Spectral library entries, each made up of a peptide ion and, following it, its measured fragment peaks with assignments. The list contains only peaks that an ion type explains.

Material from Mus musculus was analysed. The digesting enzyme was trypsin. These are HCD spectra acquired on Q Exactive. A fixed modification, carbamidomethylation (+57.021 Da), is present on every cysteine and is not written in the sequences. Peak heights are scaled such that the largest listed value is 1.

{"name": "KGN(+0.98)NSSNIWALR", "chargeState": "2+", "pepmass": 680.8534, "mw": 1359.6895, "msms": {"159.092": [0.149, "imm W"], "168.113": [0.111, "b2-H2O"], "169.097": [0.123, "b2-NH3"], "175.119": [1.000, "y1"], "186.124": [0.168, "b2"], "271.176": [0.107, "y2-NH3"], "284.123": [0.109, "b3-NH3"], "288.202": [0.173, "y2"], "301.150": [0.303, "b3"], "359.238": [0.296, "y3"], "398.166": [0.113, "b4-NH3"], "528.293": [0.064, "y4-NH3"], "545.320": [0.423, "y4"], "658.404": [0.186, "y5"], "772.449": [0.186, "y6"], "816.385": [0.100, "b8"], "859.480": [0.323, "y7"], "928.498": [0.102, "y8-H2O"], "946.512": [0.329, "y8"], "1060.558": [0.302, "y9"], "1175.575": [0.226, "y10"], "1232.605": [0.759, "y11"]}}
Confidence: firm